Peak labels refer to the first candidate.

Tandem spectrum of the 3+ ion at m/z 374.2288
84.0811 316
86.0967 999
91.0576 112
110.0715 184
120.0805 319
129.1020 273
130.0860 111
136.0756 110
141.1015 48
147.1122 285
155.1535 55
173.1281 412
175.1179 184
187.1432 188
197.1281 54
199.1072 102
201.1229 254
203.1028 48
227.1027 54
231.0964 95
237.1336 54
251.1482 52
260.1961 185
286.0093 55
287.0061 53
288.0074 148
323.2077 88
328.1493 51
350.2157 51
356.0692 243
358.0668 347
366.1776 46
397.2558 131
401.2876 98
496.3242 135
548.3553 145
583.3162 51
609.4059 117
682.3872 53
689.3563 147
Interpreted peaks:
147.1122: y1
260.1961: y2
397.2558: y3
496.3242: y4
609.4059: y5
129.1020: y1-H2O
130.0860: y1-NH3
141.1015: a2
328.1493: internal PET
350.2157: internal LVH
84.0811: Imm-K-NH3
86.0967: Imm-L/I
110.0715: Imm-H
Best candidate: APETLLVHLK (firm, 99%)
Calculated monoisotopic mass: 1119.6652 Da
Share of listed intensity explained: 45%
Backbone bonds with an ion: 5 of 9
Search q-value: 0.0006
Species: Saccharomyces cerevisiae
Order not fixed by the main ion series: A1-L5

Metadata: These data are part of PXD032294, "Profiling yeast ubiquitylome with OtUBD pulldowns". Sample source (organism): Saccharomyces cerevisiae. The sample: material: whole cell lysate, affinity pulldown eluate; medium: YPD; time: mid-exponential phase. Enzymatic digestion was performed using trypsin. Mass spectrometer: Q Exactive.